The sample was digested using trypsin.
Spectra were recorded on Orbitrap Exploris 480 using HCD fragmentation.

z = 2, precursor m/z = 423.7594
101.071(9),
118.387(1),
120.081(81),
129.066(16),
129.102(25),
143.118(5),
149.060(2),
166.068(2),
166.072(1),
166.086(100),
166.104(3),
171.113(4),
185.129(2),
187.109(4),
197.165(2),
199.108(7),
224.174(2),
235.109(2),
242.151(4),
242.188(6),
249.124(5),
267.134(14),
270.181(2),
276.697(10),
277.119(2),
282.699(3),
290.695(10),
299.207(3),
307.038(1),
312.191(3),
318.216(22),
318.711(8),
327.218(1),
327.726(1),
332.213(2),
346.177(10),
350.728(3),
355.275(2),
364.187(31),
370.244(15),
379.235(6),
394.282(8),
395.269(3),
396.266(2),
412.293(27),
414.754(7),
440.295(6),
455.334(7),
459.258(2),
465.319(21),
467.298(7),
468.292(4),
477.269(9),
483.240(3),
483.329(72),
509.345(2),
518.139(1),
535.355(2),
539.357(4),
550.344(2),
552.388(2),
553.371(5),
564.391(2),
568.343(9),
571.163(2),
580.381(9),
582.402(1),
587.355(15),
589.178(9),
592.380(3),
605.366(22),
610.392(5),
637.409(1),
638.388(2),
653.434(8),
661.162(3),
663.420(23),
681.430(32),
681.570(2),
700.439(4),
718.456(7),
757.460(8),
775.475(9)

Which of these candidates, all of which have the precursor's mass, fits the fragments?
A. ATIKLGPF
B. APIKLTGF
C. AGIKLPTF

C, namely AGIKLPTF. Tally of matched b and y ions: 3 for A, 3 for B and 14 for C.

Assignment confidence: 0.99
Peak assignments: 166.086 y1, 267.134 y2, 364.187 y3, 477.269 y4, 605.366 y5, 718.456 y6, 775.475 y7, 129.066 b2, 242.151 b3, 370.244 b4, 483.329 b5, 580.381 b6, 290.695 b6++, 681.430 b7, 249.124 y2-H2O, 346.177 y3-H2O, 459.258 y4-H2O, 587.355 y5-H2O, 700.439 y6-H2O, 757.460 y7-H2O, 379.235 y7-H2O++, 465.319 b5-H2O, 663.420 b7-H2O, 332.213 b7-H2O++, 101.071 a2, 455.334 a5, 552.388 a6, 653.434 a7, 414.754 parent-H2O++, 143.118 int. GI-CO, 171.113 int. GI, 199.108 int. PT, 242.188 int. IK, 299.207 int. GIK, 312.191 int. LPT, 412.293 int. GIKL, 120.081 immonium F